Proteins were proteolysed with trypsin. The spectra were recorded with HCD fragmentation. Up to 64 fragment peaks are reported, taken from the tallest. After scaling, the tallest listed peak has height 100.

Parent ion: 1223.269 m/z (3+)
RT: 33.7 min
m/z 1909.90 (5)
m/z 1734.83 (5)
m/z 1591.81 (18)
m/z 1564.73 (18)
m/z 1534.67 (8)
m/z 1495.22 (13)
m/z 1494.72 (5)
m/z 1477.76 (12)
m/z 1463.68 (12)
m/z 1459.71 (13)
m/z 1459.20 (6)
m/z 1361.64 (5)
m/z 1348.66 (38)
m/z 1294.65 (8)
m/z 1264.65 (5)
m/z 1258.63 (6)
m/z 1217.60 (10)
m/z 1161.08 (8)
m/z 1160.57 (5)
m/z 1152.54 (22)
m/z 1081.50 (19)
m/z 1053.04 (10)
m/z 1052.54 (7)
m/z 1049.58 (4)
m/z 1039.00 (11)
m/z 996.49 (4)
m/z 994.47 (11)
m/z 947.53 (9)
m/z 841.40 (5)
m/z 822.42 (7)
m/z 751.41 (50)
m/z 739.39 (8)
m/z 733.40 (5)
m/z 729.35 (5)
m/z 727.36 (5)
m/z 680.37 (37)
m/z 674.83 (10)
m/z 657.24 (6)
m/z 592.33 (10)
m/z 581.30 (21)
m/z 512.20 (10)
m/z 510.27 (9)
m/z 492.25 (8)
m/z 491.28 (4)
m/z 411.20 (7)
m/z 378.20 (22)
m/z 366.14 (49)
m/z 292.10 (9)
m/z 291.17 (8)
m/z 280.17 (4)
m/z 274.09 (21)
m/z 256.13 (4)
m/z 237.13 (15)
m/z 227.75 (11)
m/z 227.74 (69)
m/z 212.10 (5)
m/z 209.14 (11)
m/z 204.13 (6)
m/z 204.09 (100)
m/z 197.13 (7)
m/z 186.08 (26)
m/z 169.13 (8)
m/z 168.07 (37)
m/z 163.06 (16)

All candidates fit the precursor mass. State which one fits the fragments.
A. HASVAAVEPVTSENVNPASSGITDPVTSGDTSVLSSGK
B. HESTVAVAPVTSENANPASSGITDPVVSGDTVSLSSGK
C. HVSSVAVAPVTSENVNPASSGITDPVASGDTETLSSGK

Option: C; peptide: HVSSVAVAPVTSENVNPASSGITDPVASGDTETLSSGK. b and y ions that find a matching peak: 4 for A, 4 for B and 31 for C.

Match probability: 99%
Marked peaks: 204.13 [y2], 291.17 [y3], 378.20 [y4], 491.28 [y5], 592.33 [y6], 822.42 [y8], 994.47 [y10], 1081.50 [y11], 1152.54 [y12], 1348.66 [y14], 674.83 [y14^2+], 1463.68 [y15], 1564.73 [y16], 1734.83 [y18], 1039.00 [y22^2+], 1459.20 [y30^2+], 1494.72 [y31^2+], 237.13 [b2], 411.20 [b4], 510.27 [b5], 581.30 [b6], 680.37 [b7], 751.41 [b8], 947.53 [b10], 1264.65 [b13], 1477.76 [b15], 739.39 [b15^2+], 1591.81 [b16], 1052.54 [b22^2+], 1160.57 [b24^2+], 1258.63 [b26^2+], 492.25 [b5-H2O], 733.40 [b8-H2O], 209.14 [a2], 1217.60 [prec-NH3^3+], 169.13 [internal PV-CO], 197.13 [internal PV], 212.10 [internal NP], 256.13 [internal PAS], 1053.04 [b22^2+ iso1], 1161.08 [b24^2+ iso1], 1459.71 [y30^2+ iso1], 1495.22 [y31^2+ iso1]